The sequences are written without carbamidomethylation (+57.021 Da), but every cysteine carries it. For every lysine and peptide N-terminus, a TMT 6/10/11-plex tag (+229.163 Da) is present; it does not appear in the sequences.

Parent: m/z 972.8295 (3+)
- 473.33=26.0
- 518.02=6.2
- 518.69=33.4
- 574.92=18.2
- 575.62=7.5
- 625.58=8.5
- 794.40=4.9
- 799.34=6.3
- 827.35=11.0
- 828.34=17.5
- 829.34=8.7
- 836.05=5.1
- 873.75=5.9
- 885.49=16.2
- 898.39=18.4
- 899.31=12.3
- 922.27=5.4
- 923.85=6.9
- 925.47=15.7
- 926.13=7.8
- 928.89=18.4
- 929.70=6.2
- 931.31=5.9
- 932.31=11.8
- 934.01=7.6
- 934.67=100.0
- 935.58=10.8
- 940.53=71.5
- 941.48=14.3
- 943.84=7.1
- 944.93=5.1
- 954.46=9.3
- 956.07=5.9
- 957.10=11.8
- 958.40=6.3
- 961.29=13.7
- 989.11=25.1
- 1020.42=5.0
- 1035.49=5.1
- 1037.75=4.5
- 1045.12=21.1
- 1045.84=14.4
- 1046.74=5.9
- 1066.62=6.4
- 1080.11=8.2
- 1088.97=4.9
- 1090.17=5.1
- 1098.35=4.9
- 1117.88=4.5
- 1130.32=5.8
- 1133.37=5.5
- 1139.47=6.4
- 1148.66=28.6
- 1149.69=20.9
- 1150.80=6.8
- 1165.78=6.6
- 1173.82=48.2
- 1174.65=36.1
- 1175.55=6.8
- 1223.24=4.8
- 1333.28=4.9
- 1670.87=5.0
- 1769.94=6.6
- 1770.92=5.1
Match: PGSSQLVHIPEETQENISTS(ph)PK
Reliability: fairly high
Runners-up: PGSSQLVHIPEETQENIST(ph)SPK (very low)
Modifications: phosphorylation on S20
Share of listed intensity explained: 43%
Backbone bonds with an ion: 6 of 21
From protein: Phospholipid phosphatase-related protein type 4 (Plppr4, Q7TME0)
Location: 530-551
Protein's organism: Mus musculus
Neutral mass: 2915.467 Da
Residues the ladder does not order: P1-L6, P10-I17, S18-S20, P21-K22
Ion assignments for the leading candidate: y2 +PK at 473.33 | y5 +STS(ph) at 828.34 | b6 at 799.34 | b7 +V at 898.39 | b8 +H at 1035.49 | b8^2+ at 518.69 | b9 +I at 1148.66 | b9^2+ at 574.92 | b17^2+ at 1045.12 | y12-H2O^2+ at 827.35 | y13-H3PO4 at 1670.87 | y13-H3PO4^2+ at 836.05 | y15-H3PO4^2+ at 961.29 | b20-H3PO4^2+ at 1173.82 | precursor-H3PO4^3+ at 940.53 | y5 isotope at 829.34 | b7 isotope at 899.31 | b9 isotope at 1149.69

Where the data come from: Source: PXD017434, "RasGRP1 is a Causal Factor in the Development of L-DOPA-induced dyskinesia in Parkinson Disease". Sample from Mus musculus. Conditions of this sample: material: striatum; treatment: L-DOPA; extract: phosphopeptide enrichment (Fe-NTA). The proteins had been digested by trypsin. MS instrument: Orbitrap Fusion | fragmentation: CID. Fragment tolerance: 0.5 m/z.